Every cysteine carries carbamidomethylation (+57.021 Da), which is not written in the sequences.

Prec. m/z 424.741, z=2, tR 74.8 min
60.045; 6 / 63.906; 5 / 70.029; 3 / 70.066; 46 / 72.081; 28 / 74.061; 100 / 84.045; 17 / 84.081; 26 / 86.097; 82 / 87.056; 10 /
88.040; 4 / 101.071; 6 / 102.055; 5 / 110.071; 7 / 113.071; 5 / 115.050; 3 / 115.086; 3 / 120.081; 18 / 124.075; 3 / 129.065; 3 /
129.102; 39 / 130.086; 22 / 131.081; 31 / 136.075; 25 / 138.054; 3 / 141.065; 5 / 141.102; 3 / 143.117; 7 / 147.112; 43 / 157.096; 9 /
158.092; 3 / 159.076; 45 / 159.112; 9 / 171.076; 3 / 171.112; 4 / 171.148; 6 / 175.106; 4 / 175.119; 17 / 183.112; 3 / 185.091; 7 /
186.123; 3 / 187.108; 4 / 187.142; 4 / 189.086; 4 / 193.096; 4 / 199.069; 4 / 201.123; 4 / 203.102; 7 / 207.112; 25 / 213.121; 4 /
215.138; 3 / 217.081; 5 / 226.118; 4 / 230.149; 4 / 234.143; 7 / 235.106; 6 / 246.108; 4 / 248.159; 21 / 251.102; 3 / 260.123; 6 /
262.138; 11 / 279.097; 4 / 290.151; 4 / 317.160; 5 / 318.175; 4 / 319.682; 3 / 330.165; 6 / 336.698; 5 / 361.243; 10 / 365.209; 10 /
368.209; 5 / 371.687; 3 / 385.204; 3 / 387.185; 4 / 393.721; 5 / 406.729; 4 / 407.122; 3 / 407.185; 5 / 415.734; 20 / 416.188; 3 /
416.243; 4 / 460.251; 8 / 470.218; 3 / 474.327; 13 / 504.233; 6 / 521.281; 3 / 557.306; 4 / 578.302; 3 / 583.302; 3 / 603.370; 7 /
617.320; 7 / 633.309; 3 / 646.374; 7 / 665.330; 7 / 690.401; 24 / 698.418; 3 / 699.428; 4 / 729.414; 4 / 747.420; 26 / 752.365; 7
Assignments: 147.11 = y1+; 248.16 = y2+; 361.24 = y3+; 474.33 = y4+; 690.40 = y6+; 747.42 = y7+; 159.08 = b2+; 260.12 = b3+; 129.10 = y1-H2O+; 130.09 = y1-NH3+; 230.15 = y2-H2O+; 336.70 = y6-H2O++; 729.41 = y7-H2O+; 365.21 = y7-H2O++; 141.07 = b2-H2O+; 470.22 = b5-H2O+; 583.30 = b6-H2O+; 74.06 = a1+; 131.08 = a2+; 415.73 = parent-H2O++; 187.14 = LT-CO internal; 189.09 = TD-CO internal; 199.07 = TD-H2O internal; 215.14 = LT internal; 217.08 = TD internal; 330.17 = TDL internal; 387.19 = GTDL internal; 84.08 = immonium K-NH3; 86.10 = immonium L/I; 88.04 = immonium D
Likeliest peptide: TGTDLLTK (99%)
Modified residues: none; Intensity explained: 54%; Bond coverage: 7 of 7; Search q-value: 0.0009; Measured neutral mass: 847.467 Da; Peptide ends: one end was not made by the enzyme; Order taken from the database: none

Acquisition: Protein cleavage by trypsin. Tandem mass spectra were obtained on Q Exactive by means of HCD fragmentation.